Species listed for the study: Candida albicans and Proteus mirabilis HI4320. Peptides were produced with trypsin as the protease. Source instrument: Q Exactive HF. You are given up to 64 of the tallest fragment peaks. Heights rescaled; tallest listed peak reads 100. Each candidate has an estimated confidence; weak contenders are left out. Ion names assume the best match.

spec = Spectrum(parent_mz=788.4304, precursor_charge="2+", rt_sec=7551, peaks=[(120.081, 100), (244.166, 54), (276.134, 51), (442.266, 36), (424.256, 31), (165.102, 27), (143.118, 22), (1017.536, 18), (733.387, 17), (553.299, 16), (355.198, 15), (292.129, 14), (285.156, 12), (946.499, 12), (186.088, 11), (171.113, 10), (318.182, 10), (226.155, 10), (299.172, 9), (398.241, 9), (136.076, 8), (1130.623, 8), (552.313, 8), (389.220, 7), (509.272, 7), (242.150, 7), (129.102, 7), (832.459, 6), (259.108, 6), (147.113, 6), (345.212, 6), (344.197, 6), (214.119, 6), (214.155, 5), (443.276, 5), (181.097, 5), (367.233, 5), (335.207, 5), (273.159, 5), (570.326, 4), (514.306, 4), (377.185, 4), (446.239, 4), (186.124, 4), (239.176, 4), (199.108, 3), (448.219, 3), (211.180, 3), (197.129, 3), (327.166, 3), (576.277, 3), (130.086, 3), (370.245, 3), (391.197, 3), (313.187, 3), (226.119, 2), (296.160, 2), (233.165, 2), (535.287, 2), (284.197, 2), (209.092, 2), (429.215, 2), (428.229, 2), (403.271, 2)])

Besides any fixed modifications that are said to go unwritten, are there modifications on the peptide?
Modifications to report: none.

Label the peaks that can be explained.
{"y(1) +K": 147.11, "y(2) +P": 244.17, "y(3) +T": 345.21, "y(4) +P": 442.27, "y(5) +Q": 570.33, "y(6) +Y": 733.39, "y(7) +V": 832.46, "y(8) +N": 946.50, "y(9) +A": 1017.54, "y(9)++": 509.27, "y(10) +L": 1130.62, "b(2) +GI": 171.11, "b(3) +F": 318.18, "b(4) +Q": 446.24, "y(1)-H2O": 129.10, "y(1)-NH3": 130.09, "y(2)-H2O": 226.16, "y(4)-H2O": 424.26, "y(5)-H2O": 552.31, "y(5)-NH3": 553.30, "b(4)-H2O": 428.23, "b(4)-NH3": 429.22, "a(2)": 143.12, "int PT-H2O": 181.10, "int AN": 186.09, "int NV-CO": 186.12, "int PT": 199.11, "int NV": 214.12, "int QL-CO": 214.16, "int QP": 226.12, "int QL": 242.15, "int FQ": 276.13, "int ANV": 285.16, "int YQ": 292.13, "int PTP": 296.16, "int LAN": 299.17, "int QLA": 313.19, "int QPT": 327.17, "int NVY": 377.19, "int IFQ": 389.22, "int VYQ": 391.20, "int LANV": 398.24, "int ANVY": 448.22, "F immonium": 120.08, "Y immonium": 136.08}

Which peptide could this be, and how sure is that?
1. GIFQLANVYQPTPK [0.99]

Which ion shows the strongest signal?
The identity of the m/z 120.081 peak is F immonium: the immonium ion of phenylalanine.

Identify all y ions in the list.
y1, y2, y3, y4, y5, y6, y7, y8, y9 and y10.